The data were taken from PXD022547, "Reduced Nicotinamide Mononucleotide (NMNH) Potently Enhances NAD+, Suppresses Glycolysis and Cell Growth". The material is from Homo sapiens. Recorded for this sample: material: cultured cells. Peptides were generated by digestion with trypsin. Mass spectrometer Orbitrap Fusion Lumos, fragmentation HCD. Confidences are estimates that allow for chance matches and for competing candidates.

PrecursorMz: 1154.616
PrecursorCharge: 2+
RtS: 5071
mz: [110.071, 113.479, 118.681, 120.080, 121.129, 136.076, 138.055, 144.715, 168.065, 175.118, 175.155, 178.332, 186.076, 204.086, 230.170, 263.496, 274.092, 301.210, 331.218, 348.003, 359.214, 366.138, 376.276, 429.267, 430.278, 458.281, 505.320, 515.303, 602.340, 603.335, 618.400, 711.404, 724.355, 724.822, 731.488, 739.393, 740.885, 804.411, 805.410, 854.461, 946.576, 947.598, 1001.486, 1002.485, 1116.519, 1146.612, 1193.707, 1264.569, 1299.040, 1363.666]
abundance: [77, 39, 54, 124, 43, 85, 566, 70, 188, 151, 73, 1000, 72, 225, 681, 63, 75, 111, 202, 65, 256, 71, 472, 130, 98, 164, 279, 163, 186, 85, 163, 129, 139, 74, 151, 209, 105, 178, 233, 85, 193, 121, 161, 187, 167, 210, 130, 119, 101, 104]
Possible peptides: {"[+229.1629]-EVGSHFDDFVTNLIEK[+229.1629]": 0.99}
Chemical formula: C99[13C]8H164N22[15N]2O32 | Calculated monoisotopic mass: 2307.2153 Da | Matched intensity: 45% | Cleavages seen: 12 of 15 | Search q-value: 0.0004 | Organism: Homo sapiens
Annotation: 376.276 [y1] | 505.320 [y2] | 618.400 [y3] | 731.488 [y4] | 946.576 [y6] | 359.214 [b1] | 458.281 [b2] | 515.303 [b3] | 602.340 [b4] | 739.393 [b5] | 1001.486 [b7] | 1116.519 [b8] | 331.218 [a1] | 711.404 [a5] | 110.071 [H immonium] | 120.080 [F immonium] | 230.170 [intact tag] | 1002.485 [b7+i]